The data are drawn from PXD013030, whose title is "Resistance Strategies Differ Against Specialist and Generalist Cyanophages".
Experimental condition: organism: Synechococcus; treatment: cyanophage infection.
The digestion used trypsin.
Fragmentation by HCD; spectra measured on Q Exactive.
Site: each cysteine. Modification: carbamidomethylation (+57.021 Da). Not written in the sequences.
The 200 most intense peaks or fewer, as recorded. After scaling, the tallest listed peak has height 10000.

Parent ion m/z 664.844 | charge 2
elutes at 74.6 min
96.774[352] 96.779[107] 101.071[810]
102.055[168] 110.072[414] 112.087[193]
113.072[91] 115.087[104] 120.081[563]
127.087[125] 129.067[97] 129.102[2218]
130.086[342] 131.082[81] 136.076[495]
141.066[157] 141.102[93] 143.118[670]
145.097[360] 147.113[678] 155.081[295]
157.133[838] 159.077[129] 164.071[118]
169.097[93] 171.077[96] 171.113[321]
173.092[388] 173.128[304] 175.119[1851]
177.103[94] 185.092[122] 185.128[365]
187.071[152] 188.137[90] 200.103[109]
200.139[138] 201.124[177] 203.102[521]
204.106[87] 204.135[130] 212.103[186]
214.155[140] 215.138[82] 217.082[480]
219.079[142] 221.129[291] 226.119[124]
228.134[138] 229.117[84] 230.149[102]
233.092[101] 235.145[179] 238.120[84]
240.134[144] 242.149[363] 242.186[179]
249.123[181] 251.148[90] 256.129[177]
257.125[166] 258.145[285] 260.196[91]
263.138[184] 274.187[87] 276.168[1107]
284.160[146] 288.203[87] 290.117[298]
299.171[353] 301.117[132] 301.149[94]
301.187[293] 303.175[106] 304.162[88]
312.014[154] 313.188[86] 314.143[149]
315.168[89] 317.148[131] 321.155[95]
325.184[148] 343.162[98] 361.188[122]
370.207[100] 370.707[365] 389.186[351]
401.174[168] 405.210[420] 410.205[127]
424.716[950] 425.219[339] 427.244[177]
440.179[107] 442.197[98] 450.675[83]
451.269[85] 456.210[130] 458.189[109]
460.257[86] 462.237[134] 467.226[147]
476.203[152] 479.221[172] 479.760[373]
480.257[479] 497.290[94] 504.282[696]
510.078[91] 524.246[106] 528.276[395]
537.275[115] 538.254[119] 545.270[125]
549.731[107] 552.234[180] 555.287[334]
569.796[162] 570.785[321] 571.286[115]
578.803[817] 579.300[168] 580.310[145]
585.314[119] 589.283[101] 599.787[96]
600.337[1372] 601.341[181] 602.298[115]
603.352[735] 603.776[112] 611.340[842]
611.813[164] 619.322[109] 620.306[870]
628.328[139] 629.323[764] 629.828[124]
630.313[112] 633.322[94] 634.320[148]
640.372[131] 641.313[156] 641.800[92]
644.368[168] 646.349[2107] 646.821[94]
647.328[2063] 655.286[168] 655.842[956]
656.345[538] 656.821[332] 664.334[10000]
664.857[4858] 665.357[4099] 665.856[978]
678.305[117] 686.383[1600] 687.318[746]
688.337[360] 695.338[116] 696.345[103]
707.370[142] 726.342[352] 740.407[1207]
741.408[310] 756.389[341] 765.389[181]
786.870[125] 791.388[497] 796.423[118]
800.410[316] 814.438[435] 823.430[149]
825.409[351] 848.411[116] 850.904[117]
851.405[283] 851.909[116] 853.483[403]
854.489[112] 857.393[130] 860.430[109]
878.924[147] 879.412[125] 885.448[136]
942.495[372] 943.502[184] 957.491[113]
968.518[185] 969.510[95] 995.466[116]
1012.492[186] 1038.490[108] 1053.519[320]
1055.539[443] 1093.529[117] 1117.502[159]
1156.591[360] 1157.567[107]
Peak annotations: [(102.06, "imm. E"), (110.07, "imm. H"), (112.09, "imm. R-NH3"), (145.10, "a2"), (155.08, "b2-H2O"), (173.09, "b2"), (175.12, "y1"), (256.13, "b3-H2O"), (276.17, "y2"), (343.16, "b4-H2O"), (370.71, "y6^2+"), (405.21, "y3"), (427.24, "y7^2+"), (458.19, "b5-H2O"), (476.20, "b5"), (504.28, "y4"), (528.28, "y9^2+"), (569.80, "y10-H2O^2+"), (578.80, "y10^2+"), (579.30, "y10^2+ iso1"), (589.28, "b6"), (603.35, "y5"), (629.32, "y11^2+"), (629.83, "y11^2+ iso1"), (655.84, "parent-H2O^2+"), (656.35, "parent-H2O^2+ iso1"), (726.34, "b7"), (740.41, "y6"), (741.41, "y6 iso1"), (825.41, "b8"), (853.48, "y7"), (854.49, "y7 iso1"), (968.52, "y8"), (1053.52, "b10"), (1055.54, "y9"), (1156.59, "y10")]
What it could be:
* ATTSDLHVVETR [99%]
PTMs: none | Molecular formula: C55H93N17O21 | Calculated mass: 1327.6732 Da | Share of listed intensity explained: 21% | Backbone bonds with an ion: 11 of 11 | Neutral mass: 1327.673 Da